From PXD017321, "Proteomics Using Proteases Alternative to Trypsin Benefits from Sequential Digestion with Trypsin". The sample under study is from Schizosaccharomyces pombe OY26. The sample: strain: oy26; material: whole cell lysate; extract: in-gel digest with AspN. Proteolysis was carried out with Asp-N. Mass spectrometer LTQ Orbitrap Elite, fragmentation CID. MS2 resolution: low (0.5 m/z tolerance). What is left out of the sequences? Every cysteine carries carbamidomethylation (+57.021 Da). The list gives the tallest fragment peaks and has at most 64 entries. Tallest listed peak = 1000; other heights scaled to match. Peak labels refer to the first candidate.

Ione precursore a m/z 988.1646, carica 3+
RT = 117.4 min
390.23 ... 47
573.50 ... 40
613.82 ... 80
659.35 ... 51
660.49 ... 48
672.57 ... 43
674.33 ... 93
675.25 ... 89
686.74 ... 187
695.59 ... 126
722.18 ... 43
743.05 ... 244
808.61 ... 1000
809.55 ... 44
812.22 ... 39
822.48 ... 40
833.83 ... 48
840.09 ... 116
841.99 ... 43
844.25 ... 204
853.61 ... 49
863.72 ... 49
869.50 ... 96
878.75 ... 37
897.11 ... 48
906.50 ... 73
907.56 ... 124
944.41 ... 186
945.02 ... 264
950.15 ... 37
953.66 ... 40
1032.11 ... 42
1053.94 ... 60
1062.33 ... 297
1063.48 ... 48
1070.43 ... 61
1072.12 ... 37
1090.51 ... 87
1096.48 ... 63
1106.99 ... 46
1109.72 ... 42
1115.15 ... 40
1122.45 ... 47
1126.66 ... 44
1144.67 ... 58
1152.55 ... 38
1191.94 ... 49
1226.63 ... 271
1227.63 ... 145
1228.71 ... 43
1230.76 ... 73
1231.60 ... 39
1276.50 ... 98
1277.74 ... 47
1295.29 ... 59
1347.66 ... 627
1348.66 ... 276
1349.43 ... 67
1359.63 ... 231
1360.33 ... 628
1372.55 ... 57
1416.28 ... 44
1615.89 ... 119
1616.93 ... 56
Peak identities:
mz,ion
659.35,y5
1226.63,y10
613.82,y10²⁺
695.59,y11²⁺ +Y
1615.89,y13 +PE
808.61,y13²⁺
686.74,y17³⁺
1144.67,y19²⁺ +CA
906.50,b8
1276.50,b11 +KEL
1347.66,b12 +A
674.33,b12²⁺
1152.55,b20²⁺
1230.76,b21²⁺ +R
1295.29,b22²⁺ +E
1359.63,b23²⁺ +E
1416.28,b24²⁺ +I
844.25,y14²⁺ or y21³⁺
1227.63,y10 isotope
1348.66,b12 isotope
1616.93,y13 isotope
Likeliest peptide: DGLFLECAKELAPEYPDIELREEIL
Match confidence: 99%
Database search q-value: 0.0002
From protein: Isocitrate dehydrogenase [NAD] subunit 2, mitochondrial (idh2, Q9USP8)
Position in protein: 222-246
Measured neutral mass: 2961.472 Da
Residues whose order the peaks leave open: D1-E6, C7-A8, K9-L11, P13-E14, P16-L20